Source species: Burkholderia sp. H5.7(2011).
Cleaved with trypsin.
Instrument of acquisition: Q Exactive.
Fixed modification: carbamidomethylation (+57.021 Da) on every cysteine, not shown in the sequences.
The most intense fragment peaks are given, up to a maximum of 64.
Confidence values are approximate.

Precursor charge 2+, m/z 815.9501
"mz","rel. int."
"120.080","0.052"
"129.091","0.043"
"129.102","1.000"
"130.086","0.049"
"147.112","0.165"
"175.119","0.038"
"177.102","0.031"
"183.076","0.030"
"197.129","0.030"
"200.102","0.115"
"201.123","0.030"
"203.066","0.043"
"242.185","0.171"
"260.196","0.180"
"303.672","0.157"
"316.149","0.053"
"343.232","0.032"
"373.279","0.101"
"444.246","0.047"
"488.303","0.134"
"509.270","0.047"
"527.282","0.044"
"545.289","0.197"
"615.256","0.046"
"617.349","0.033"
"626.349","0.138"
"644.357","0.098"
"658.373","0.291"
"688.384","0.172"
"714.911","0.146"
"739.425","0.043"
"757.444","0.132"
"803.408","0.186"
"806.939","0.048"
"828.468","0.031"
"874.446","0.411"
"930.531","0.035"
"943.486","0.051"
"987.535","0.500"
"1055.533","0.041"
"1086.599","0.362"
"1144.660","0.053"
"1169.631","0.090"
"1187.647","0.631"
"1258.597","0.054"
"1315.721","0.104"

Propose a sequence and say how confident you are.
SDIKTVLADAEDLLK
P(correct): 99%

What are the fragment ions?
y1 147.11
y2 260.20
y3 373.28
y4 488.30
y5 617.35
y6 688.38
y7 803.41
y8 874.45
y9 987.54
y10 1086.60
y11 1187.65
y12 1315.72
y12^2+ 658.37
y13^2+ 714.91
b2 203.07
b3 316.15
b4 444.25
b5 545.29
b6 644.36
b7 757.44
b8 828.47
b12 1258.60
y1-H2O 129.10
y1-NH3 130.09
y2-H2O 242.19
y11-H2O 1169.63
b5-H2O 527.28
b6-H2O 626.35
b7-H2O 739.43
parent-H2O^2+ 806.94
internal TV 201.12
internal IKT 343.23

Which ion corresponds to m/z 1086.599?
m/z 1086.599 corresponds to y10, i.e. the last 10 residues (VLADAEDLLK), charge 1+.

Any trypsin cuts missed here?
missed=1; after K4.

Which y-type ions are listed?
y1, y2, y3, y4, y5, y6, y7, y8, y9, y10, y11, y12 and y13.

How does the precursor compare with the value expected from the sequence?
theoretical_mz=815.9485; error=+1.9 ppm.